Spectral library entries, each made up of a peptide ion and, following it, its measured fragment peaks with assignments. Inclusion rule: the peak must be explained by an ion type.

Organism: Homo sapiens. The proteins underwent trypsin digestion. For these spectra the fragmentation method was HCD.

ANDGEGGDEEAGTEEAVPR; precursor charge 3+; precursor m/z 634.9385
• 131.083,2 = int GT-CO
• 141.066,6 = int GT-H2O
• 158.093,4 = a2
• 159.077,3 = int GT
• 169.062,6 = b2-NH3
• 173.057,2 = int DG
• 175.119,19 = y1
• 183.076,2 = int EA-H2O
• 186.088,12 = b2
• 187.072,2 = int GE
• 201.087,3 = int EA
• 203.103,2 = int TE-CO
• 213.088,5 = int TE-H2O
• 230.078,13 = int ND
• 231.099,3 = int TE
• 241.083,15 = int EE-H2O
• 245.078,5 = int DE
• 255.145,19 = y2-NH3
• 259.094,11 = int EE
• 272.173,100 = y2
• 284.088,11 = b3-NH3
• 301.114,11 = b3
• 302.100,5 = int DGE
• 312.119,3 = int EEA-H2O
• 330.132,3 = int EEA
• 341.109,13 = b4-NH3
• 358.132,3 = b4
• 359.120,4 = int DGEG
• 371.241,36 = y3
• 420.716,12 = y8-H2O^2+
• 442.278,62 = y4
• 470.150,4 = b5-NH3
• 553.313,10 = y5-H2O
• 571.323,56 = y5
• 700.368,25 = y6
• 801.414,6 = y7
• 840.422,34 = y8-H2O
• 858.439,15 = y8
• 911.459,24 = y9-H2O
• 929.484,5 = y9
• 974.346,5 = b10
ID confidence: 0.99

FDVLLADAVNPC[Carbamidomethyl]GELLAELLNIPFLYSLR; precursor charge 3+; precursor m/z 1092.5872
• 227.175,4 = int LL
• 228.133,3 = int LN
• 245.129,3 = int PF
• 258.090,2 = int PC[Carbamidomethyl]
• 263.102,5 = b2
• 288.202,3 = y2
• 300.155,2 = int LAD
• 311.171,2 = int VNP
• 314.171,4 = int LAE
• 328.189,5 = int DVL
• 341.217,2 = int LLN
• 358.211,3 = y3-NH3
• 362.170,14 = b3
• 375.234,9 = y3
• 413.238,2 = int LLAD
• 441.271,4 = int DVLL
• 444.153,9 = int PC[Carbamidomethyl]GE
• 448.258,2 = y7^2+
• 470.259,2 = int ELLN
• 475.252,10 = b4
• 538.297,7 = y4
• 557.234,5 = int PC[Carbamidomethyl]GEL
• 588.337,10 = b5
• 651.382,3 = y5
• 659.377,8 = b6
• 670.319,5 = int PC[Carbamidomethyl]GELL
• 756.388,3 = b7-H2O
• 774.401,8 = b7
• 798.449,3 = y6
• 827.430,2 = b8-H2O
• 845.437,12 = b8
• 878.469,3 = y7-NH3
• 895.501,100 = y7
• 926.498,2 = b9-H2O
• 944.506,13 = b9
• 1008.585,18 = y8
• 1041.522,2 = b10-NH3
• 1058.545,8 = b10
• 1105.606,4 = y9-NH3
• 1122.628,48 = y9
• 1218.688,3 = y10-NH3
• 1235.713,28 = y10
• 1348.795,10 = y11
• 1477.837,9 = y12
• 1501.693,4 = b14
• 1531.854,2 = y13-NH3
• 1548.881,13 = y13
• 1661.954,4 = y14
ID confidence: 0.99

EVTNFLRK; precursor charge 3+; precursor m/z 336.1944
• 102.055,7 = a1
• 120.081,57 = immonium F
• 129.102,25 = y1-H2O
• 130.086,22 = y1-NH3
• 147.113,36 = y1
• 200.139,7 = y3-NH3^2+
• 201.123,25 = a2
• 208.653,4 = y3^2+
• 211.108,17 = b2-H2O
• 282.187,27 = y4^2+
• 285.203,4 = y2-H2O
• 286.186,5 = y2-NH3
• 303.214,16 = y2
• 312.155,8 = b3-H2O
• 330.695,18 = y5-NH3^2+
• 339.208,37 = y5^2+
• 363.167,10 = int TNF
• 380.727,12 = y6-H2O^2+
• 381.219,25 = y6-NH3^2+
• 389.732,100 = y6^2+
• 399.272,4 = y3-NH3
• 416.297,45 = y3
• 417.258,4 = int FLR
• 439.266,5 = y7^2+
• 546.341,5 = y4-NH3
• 563.366,86 = y4
• 660.382,18 = y5-NH3
• 677.409,28 = y5
• 778.458,4 = y6
ID confidence: 0.99